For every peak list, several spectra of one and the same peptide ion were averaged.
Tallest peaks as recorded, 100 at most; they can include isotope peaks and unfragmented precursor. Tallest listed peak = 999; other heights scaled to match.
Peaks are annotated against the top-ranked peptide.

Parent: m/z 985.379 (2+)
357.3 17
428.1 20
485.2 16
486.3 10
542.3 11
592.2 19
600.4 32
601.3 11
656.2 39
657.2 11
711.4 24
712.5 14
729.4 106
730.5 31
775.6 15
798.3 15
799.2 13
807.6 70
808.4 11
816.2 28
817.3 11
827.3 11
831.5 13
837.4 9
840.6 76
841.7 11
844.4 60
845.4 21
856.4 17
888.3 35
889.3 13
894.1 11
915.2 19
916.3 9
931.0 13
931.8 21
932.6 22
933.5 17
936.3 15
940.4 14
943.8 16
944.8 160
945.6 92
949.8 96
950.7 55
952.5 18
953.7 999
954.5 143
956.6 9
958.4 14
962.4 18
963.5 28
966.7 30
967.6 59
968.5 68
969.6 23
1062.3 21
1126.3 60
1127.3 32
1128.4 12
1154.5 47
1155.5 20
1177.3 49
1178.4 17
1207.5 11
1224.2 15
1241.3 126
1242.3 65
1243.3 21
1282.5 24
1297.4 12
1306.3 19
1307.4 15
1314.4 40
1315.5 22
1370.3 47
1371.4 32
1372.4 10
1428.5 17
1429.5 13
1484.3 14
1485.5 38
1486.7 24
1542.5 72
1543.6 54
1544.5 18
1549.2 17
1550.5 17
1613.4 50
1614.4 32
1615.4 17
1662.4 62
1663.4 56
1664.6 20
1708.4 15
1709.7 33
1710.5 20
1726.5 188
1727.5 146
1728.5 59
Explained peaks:
y5 600.4
y5 M+1 601.3
b6 656.2
b6 M+1 657.2
y6 729.4
y6 M+1 730.5
b7 816.2
b7 M+1 817.3
y7 844.4
y7 M+1 845.4
b9 1126.3
b9 M+1 1127.3
y9 1154.5
y9 M+1 1155.5
b10 1241.3
b10 M+1 1242.3
y10 1314.4
y10 M+1 1315.5
b11 1370.3
b11 M+1 1371.4
y12 1485.5
y12 M+1 1486.7
y13 1542.5
y13 M+1 1543.6
b13 1613.4
b13 M+1 1614.4
b14 1726.5
b14 M+1 1727.5
Peptide call: C(pyrocam)M(ox)HGGNC(cam)YFDENELPK 99%
Monoisotopic mass: 1968.7441 Da; Explained intensity: 32%; Backbone bonds with an ion: 9 of 15; Protein match: Low-density lipoprotein receptor-related protein 2 (Lrp2, P98158); Residues: 4385-4400; Protein's organism: Rattus norvegicus

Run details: Derived from Rattus norvegicus. Fragmented using CID. MS2 resolution: low (0.5 m/z tolerance).